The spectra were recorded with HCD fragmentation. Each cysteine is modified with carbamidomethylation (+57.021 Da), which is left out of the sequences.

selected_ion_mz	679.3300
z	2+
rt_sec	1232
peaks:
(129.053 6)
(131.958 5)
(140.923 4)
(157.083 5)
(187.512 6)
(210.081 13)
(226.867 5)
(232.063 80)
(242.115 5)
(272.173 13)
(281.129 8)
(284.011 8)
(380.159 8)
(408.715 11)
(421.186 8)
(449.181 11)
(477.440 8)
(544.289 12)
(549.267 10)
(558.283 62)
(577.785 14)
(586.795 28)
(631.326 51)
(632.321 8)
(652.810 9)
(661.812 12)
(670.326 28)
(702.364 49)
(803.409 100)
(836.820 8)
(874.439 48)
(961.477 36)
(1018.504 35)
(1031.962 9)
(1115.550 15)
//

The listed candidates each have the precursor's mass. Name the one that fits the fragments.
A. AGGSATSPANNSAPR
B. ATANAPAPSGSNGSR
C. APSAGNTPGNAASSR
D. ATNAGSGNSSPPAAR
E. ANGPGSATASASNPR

ANGPGSATASASNPR, listed as E. Matched b and y ions by option: 3 for A, 0 for B, 0 for C, 0 for D and 11 for E.

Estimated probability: 99%
Peak identities: 242.115 int. PGS, 272.173 y2+, 380.159 b5-NH3+, 544.289 y5+, 549.267 y12-H2O++, 558.283 y12++, 577.785 y13-H2O++, 586.795 y13++, 631.326 y6+, 670.326 precursor-H2O++, 702.364 y7+, 803.409 y8+, 874.439 y9+, 961.477 y10+, 1018.504 y11+, 1115.550 y12+